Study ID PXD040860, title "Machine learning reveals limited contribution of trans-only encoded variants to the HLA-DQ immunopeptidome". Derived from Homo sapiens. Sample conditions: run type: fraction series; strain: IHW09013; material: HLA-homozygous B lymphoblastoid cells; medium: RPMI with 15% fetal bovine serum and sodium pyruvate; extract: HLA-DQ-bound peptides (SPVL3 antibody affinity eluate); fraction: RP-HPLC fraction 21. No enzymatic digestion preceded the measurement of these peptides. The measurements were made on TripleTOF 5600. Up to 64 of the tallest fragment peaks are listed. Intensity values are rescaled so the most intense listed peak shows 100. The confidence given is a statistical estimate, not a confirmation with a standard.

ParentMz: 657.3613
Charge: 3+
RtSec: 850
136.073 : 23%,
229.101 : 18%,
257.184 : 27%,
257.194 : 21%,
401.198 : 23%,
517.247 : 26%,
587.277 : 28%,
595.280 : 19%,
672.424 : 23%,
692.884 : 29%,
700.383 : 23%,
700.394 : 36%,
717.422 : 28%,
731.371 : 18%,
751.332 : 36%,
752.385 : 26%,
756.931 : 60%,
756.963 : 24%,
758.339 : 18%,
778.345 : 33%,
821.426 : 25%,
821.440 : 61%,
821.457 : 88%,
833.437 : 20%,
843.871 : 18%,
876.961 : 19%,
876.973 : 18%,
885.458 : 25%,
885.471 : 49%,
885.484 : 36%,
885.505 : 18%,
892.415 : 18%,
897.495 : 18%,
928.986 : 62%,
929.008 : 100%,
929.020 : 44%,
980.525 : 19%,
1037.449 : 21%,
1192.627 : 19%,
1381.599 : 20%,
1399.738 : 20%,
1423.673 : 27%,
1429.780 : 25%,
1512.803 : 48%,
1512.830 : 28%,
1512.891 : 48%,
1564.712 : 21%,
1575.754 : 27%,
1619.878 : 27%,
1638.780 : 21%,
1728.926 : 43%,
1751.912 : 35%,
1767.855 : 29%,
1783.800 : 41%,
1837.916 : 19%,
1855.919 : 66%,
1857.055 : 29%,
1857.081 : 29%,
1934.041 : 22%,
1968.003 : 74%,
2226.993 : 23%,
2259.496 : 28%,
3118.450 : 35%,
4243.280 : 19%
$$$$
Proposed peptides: {"ISQELEELRAEQQRLK": "good, 90%"}
Chemical formula: C83H144N26O29 | Monoisotopic mass: 1969.0593 Da | Explained intensity: 21% | Bond coverage: 6 of 15 | Species: Homo sapiens | Neutral mass: 1969.062 Da | Residues whose order the peaks leave open: E6-E11, Q12-K16
Fragment assignments: 672.42: y5, 1399.74: y11, 700.38: y11^2, 1512.83: y12, 756.93: y12^2, 821.46: y13^2, 885.48: y14^2, 1857.06: y15, 928.99: y15^2, 1751.91: y14-H2O, 876.96: y14-NH3^2